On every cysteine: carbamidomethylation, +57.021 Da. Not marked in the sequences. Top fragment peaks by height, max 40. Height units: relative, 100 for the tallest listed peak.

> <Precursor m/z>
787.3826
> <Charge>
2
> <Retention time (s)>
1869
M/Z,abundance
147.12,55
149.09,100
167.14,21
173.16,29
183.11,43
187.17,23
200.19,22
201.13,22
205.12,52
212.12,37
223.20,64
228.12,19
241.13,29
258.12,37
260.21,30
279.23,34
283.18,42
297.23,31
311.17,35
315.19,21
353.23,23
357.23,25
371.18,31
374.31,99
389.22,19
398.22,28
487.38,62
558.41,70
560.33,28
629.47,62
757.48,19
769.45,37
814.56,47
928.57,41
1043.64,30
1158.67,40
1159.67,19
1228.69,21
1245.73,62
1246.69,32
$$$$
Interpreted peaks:
m/z 147.12: y1+
m/z 260.21: y2+
m/z 374.31: y3+
m/z 487.38: y4+
m/z 558.41: y5+
m/z 629.47: y6+
m/z 757.48: y7+
m/z 814.56: y8+
m/z 928.57: y9+
m/z 1043.64: y10+
m/z 1158.67: y11+
m/z 1245.73: y12+
m/z 201.13: b2+
m/z 258.12: b3+
m/z 357.23: y3-NH3+
m/z 1228.69: y12-NH3+
m/z 183.11: b2-H2O+
m/z 241.13: b3-NH3+
m/z 311.17: b4-H2O+
m/z 398.22: b5-H2O+
m/z 173.16: a2+
m/z 1159.67: y11+ isotope
m/z 1246.69: y12+ isotope
Matches:
#1 EAGASDDNGQAAINIK [0.99]
PTMs: none; Theoretical neutral mass: 1572.7380 Da; Precursor mass error: +8.0 ppm; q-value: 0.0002; Protein match: Electon transport protein SCO1/SCO2, putative (Tb09.160.1140, Q38FS2); Location: 287-302; Protein's organism: Trypanosoma brucei; Neutral mass: 1572.751 Da; Order taken from the database: E1-A2

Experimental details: Organism(s): Trypanosoma brucei. The sample: strain: procyclic form 29-13; material: mitochondrial extract; extract: streptavidin pulldown of biotinylated proteins; genotype: RESC8-TurboID, RESC14 RNAi. The proteins had been digested by trypsin. Run on Orbitrap Fusion Lumos, fragmented with HCD. Expect fragment mass errors of up to 0.5 m/z.